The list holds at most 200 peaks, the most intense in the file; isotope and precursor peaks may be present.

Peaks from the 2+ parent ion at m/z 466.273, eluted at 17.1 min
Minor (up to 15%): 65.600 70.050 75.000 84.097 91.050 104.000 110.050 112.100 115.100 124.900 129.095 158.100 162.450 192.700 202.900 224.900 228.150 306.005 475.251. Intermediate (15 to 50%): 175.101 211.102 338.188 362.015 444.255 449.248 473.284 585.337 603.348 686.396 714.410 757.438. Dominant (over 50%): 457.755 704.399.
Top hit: ARTKQTAR
Match confidence: highly likely
Mods: none
Monoisotopic mass: 930.5359 Da
Backbone bonds with an ion: 6 of 7
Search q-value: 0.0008
Residues whose order the peaks leave open: A1-R2
Interpreted peaks:
- y4, 475.25
- y5, 603.35
- y6, 704.40
- b2, 228.15
- b5, 585.34
- b6, 686.40
- b7, 757.44
- precursor-NH3^2, 457.76

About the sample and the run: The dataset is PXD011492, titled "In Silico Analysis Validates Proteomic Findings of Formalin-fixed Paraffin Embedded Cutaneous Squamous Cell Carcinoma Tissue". The material is from Homo sapiens. Recorded for this sample: material: skin tissue, formalin-fixed paraffin-embedded, laser-capture microdissected; clinical group: cutaneous squamous cell carcinoma tumor. Protease for the digest: trypsin. The instrument was LTQ Orbitrap.